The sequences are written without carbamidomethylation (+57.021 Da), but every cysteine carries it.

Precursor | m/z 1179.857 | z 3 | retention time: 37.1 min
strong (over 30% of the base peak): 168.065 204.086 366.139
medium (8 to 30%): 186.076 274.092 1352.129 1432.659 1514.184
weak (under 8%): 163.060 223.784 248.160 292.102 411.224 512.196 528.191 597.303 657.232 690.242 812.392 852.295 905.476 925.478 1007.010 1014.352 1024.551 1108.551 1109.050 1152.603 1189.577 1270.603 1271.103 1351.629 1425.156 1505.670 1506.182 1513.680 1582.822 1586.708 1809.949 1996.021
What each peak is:
ion	m/z
y2	248.160
y3	411.224
y4	597.303
y6	812.392
y7	925.478
y8	1024.551
y9	1152.603
y13	1582.822
HexNAc-2H2O	168.065
HexNAc-H2O	186.076
HexNAc	204.086
HexHexNAc	366.139
HexHexNAcFuc	512.196
Hex2HexNAc	528.191
Y0++	905.476
Y1++	1007.010
Y2++	1108.551
Y3++	1189.577
Y4++	1270.603
Y5++	1351.629
Y0	1809.949
Y2++ isotope	1109.050
Y4++ isotope	1271.103
Y5++ isotope	1352.129
Possible sequences:
#1 LNDTTLQVLNTWYTK with an N-glycan of about 1728 Da, composition not settled - 0.90
Measured neutral mass: 3536.549 Da

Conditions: Proteins were digested with trypsin. Fragmented by HCD.